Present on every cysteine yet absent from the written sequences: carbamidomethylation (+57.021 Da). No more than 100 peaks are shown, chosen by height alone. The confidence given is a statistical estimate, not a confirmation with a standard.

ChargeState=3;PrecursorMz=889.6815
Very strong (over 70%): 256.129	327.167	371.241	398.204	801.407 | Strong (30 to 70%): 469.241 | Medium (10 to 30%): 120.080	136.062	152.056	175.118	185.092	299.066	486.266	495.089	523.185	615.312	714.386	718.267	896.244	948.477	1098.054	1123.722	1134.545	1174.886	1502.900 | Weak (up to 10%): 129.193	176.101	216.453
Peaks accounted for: 175.118 -> y1 +R | 371.241 -> y3 +PV | 486.266 -> y4 +D | 615.312 -> y5 +E | 714.386 -> y6 +V | 801.407 -> y7 +S | 948.477 -> y8 +F | 1134.545 -> y10 +DA | 185.092 -> b2 +(+42.01)-AA | 256.129 -> b3 +A | 327.167 -> b4 +A | 398.204 -> b5 +A | 469.241 -> b6 +A | 120.080 -> immonium F
Leading candidate: (+42.01)-AAAAAAAGDS(+79.97)DS(+79.97)WDADAFSVEDPVR (firm)
Modified residues: acetylation on the N-terminus, phosphorylation on S10 and phosphorylation on S12 | Precursor mass error: +0.6 ppm | Explained intensity: 81% | Bond coverage: 13 of 24 | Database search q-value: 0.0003 | From protein: Eukaryotic translation initiation factor 3 subunit J (EIF3J, O75822) | Residues: 2-26 | Order not fixed by the main ion series: A1-A2, A7-A15, D16-A17, P23-V24

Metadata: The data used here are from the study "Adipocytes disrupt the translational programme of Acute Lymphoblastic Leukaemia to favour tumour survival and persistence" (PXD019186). In terms of species, the sample is from Homo sapiens. The sample: strain: Nalm-6; material: leukaemia cells isolated from co-culture; health: acute lymphoblastic leukaemia; medium: RPMI 1640 with 10% FBS; extract: phosphopeptides (TiO2 enrichment). Protein digestion was performed with trypsin. Acquisition was done on Q Exactive.